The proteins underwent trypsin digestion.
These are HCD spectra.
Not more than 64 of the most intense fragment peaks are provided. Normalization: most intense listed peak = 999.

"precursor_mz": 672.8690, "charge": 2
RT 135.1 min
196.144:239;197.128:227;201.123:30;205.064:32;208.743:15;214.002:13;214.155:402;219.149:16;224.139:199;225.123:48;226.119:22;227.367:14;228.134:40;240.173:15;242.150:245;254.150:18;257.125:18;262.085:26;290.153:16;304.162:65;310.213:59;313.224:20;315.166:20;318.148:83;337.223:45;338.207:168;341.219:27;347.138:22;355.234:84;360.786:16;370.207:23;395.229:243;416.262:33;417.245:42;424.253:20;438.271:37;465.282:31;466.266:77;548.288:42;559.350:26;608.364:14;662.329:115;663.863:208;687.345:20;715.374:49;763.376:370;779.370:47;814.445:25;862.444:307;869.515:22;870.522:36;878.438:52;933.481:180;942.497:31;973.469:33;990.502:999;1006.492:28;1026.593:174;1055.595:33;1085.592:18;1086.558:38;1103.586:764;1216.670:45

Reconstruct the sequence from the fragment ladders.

The precursor at m/z 672.8690, charge 2+, has a neutral mass of 1343.723 Da.

y ladder (C-terminus first), start = water + proton (19.018):
y2 304.162: +285.144 = a gap that could be E + R, or V + W
y3 417.245: +113.083 = L/I
y4 548.288: +131.043 = M
y5 662.329: +114.041 = N
y6 763.376: +101.047 = T
y7 862.444: +99.068 = V
y8 933.481: +71.037 = A
y9 990.502: +57.021 = G
y10 1103.586: +113.084 = L/I
y11 1216.670: +113.084 = L/I
Last y -> MH+ (whole peptide): 128.06 = Q

b ladder, starting at 1.007 for a proton, read from the N-terminus:
b2 242.150: +241.143 = a gap that could be L/I + Q
b3 355.234: +113.084 = L/I

These singly charged ions give only part of the sequence: QLLGAVTNML(285.144 Da). Read L as L or I.

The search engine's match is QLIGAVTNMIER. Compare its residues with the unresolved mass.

- ER: calculated 285.144, observed 285.144
Whole peptide: calculated 1343.723 Da, measured 1343.723.

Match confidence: 99%
Ions assigned:
y9 990.502
y10 1103.586
a2 214.155
y6 763.376
y7 862.444
b2 242.150
b4-17 395.229
parent-18^2 663.863
b2-18 224.139
y8 933.481
b3-17 338.207
y5 662.329
b3 355.234
b5-17 466.266
y2 304.162
b2-17 225.123
b3-18 337.223
y11 1216.670
y4 548.288
y3 417.245
int. GAV 228.134
y10-17 1086.558
y9-17 973.469
b5-18 465.282
int. VT 201.123
int. IGAV 341.219
int. TNM 347.138
int. VTN 315.166